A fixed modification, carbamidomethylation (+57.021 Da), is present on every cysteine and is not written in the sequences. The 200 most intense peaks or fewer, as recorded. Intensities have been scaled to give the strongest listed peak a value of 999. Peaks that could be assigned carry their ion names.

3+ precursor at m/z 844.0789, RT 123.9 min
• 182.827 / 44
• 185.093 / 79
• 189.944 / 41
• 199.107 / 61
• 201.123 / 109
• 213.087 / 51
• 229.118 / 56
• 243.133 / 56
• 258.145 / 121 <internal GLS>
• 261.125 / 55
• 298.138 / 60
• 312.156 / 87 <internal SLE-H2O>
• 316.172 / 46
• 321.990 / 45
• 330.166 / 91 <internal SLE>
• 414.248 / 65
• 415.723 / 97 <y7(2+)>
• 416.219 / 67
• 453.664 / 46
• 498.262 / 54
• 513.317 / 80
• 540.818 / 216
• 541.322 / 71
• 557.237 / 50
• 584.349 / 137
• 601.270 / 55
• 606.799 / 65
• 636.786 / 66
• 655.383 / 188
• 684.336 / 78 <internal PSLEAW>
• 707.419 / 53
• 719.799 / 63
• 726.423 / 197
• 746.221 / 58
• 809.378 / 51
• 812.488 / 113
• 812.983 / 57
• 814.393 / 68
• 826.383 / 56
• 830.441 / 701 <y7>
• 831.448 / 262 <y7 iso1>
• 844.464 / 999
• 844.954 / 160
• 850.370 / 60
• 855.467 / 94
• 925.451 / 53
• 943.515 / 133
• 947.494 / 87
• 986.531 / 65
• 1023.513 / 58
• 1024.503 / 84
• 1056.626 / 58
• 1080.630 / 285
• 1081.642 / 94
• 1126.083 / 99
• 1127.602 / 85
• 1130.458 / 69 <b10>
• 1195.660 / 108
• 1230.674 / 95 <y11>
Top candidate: ASDGETWHVM[Oxidation]GLSSLLPSLEAWK
Certainty: 0.60
Observed mass: 2529.215 Da

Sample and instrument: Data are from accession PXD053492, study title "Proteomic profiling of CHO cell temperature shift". Taxonomy: Cricetulus griseus. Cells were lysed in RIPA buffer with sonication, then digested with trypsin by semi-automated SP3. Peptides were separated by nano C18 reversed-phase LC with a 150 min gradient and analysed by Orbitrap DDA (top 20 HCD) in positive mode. Sample conditions: strain: CHO-K1 (monoclonal antibody producing); material: cells; medium: SFM-II; treatment: 37 °C (no shift). Peptides were generated by digestion with trypsin. Spectra were recorded on Orbitrap Eclipse using HCD fragmentation.